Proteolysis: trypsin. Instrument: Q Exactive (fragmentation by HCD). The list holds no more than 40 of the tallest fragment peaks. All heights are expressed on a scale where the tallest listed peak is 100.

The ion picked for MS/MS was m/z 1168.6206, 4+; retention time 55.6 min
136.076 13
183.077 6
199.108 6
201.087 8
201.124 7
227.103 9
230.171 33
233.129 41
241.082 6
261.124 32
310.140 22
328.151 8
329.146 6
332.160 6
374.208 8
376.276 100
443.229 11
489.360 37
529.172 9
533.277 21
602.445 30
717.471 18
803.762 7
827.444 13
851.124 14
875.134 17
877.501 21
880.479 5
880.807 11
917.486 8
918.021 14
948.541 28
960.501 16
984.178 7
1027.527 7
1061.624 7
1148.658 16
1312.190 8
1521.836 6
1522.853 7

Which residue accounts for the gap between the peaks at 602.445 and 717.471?
Between the peaks lies a gap of 115.026, matching aspartate (D), for which the residue mass is 115.027.

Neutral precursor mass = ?
4670.453 Da, found by subtracting 1.00728 from the m/z and multiplying the difference by 4.

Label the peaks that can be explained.
376.276  y1 +K(+229.16)
489.360  y2 +I
602.445  y3 +L
717.471  y4 +D
877.501  y5 +C(+57.02)
948.541  y6 +A
1061.624  y7 +I
1148.658  y8 +S
533.277  b3 +(+229.16)-TSD
918.021  b10(2+)
803.762  b15(3+)
827.444  b16(3+) +A
851.124  b17(3+) +A
917.486  b19(3+) +AQ
960.501  b20(3+) +E
984.178  b21(3+) +A
183.077  internal EA-H2O
199.108  internal EP-CO
201.087  internal EA
201.124  internal IS
227.103  internal EP
233.129  internal PY-CO
261.124  internal PY
329.146  internal AQE
332.160  internal APY
374.208  internal PYI
136.076  immonium Y
230.171  whole tag

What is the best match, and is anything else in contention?
(+229.16)-TSDSK(+229.16)EEIK(+229.16)EPESFNAAAQEAEAPYISIAC(+57.02)DLIK(+229.16) - 99%

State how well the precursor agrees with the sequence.
Theory gives m/z 1168.6185; the error is then +1.8 ppm.

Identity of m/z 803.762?
Identity of m/z 803.762: b15(3+) - the first 15 residues (TSDSKEEIKEPESFN), charge 3+.

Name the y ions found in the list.
y1, y2, y3, y4, y5, y6, y7 and y8.